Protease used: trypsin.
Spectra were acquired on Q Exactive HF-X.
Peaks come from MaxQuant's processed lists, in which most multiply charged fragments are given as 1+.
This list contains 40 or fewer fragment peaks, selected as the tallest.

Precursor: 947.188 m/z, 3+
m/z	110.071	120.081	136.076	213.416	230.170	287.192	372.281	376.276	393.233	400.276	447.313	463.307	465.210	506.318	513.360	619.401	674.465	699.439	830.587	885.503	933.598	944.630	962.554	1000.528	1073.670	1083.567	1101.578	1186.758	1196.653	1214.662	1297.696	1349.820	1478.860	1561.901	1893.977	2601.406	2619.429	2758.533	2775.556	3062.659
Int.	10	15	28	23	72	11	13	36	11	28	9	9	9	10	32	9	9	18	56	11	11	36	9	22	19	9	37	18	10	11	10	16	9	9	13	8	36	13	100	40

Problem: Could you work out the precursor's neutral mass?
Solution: 2838.542 Da, obtained as 3 × (m/z − 1.00728).

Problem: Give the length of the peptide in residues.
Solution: The peptide is 18 residues long.

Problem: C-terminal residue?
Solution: Residue: lysine (K).

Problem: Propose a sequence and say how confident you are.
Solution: (tmt)-GIIWGEDTLM(ox)EYLENPK(tmt)K(tmt) (high, 99%)

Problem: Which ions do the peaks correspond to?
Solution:
* 136.08 = imm(Y)
* 230.17 = intact tag
* 287.19 = b1
* 372.28 = a2
* 376.28 = y1
* 400.28 = b2
* 513.36 = b3
* 699.44 = b4
* 830.59 = y3
* 885.50 = b6
* 944.63 = y4
* 1000.53 = b7
* 1073.67 = y5
* 1083.57 = b8-H2O
* 1101.58 = b8
* 1186.76 = y6
* 1196.65 = b9-H2O
* 1214.66 = b9
* 1297.70 = b10-CH4SO
* 1349.82 = y7
* 1478.86 = y8
* 1561.90 = y9-CH4SO

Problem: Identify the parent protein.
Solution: Cytochrome c (CYCS, P99999), residues 57 to 74.

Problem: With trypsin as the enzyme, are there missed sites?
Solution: 1, located after K17.

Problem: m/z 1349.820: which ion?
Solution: The signal at m/z 1349.820 is annotated y7: the last 7 residues (YLENPKK), charge 1+.

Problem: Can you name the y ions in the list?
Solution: y1, y3, y4, y5, y6, y7 and y8.